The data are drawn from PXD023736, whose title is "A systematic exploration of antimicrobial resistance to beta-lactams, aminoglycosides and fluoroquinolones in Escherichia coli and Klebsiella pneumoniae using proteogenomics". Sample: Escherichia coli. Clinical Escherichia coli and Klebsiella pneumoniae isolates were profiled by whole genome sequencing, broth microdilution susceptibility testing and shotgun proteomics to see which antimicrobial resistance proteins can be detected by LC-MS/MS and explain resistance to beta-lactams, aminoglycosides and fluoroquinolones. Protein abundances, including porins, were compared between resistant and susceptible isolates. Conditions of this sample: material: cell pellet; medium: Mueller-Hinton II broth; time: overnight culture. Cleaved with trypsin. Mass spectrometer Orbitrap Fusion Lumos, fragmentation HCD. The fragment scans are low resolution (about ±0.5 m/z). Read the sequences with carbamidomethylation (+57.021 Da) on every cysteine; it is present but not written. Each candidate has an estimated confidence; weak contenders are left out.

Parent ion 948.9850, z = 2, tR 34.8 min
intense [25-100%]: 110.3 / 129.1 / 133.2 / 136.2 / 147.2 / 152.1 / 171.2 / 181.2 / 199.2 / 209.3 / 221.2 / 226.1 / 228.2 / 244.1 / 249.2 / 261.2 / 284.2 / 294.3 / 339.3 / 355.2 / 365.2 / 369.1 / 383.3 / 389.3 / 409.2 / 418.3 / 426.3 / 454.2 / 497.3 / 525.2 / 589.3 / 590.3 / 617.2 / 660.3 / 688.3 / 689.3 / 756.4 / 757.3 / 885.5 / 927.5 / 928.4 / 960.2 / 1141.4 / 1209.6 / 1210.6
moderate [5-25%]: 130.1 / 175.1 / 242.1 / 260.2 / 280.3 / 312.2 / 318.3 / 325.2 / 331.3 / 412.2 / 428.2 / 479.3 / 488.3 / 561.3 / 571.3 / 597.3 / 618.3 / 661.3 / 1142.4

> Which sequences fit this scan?
TFCAHAPGAVEPLQSAIK
Probability: 99%

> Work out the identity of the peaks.
129.1	y1-H2O
147.2	y1
221.2	a2
242.1	y2-H2O
249.2	b2
260.2	y2
331.3	y3
409.2	b3
418.3	y4
571.3	b11^2+
589.3	a5
617.2	b5
618.3	b5 isotope
660.3	a6
688.3	b6
689.3	b6 isotope
756.4	y7
757.3	y7 isotope
885.5	y8
1141.4	b11
1142.4	b11 isotope
1209.6	y12
1210.6	y12 isotope

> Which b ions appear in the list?
b2, b3, b5, b6 and b11.

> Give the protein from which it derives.
NADH-quinone oxidoreductase subunit F (nuoF, P31979), residues 396 to 413.

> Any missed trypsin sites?
No missed sites.

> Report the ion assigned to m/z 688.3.
The peak at m/z 688.3 is b6: the first 6 residues (TFCAHA), charge 1+.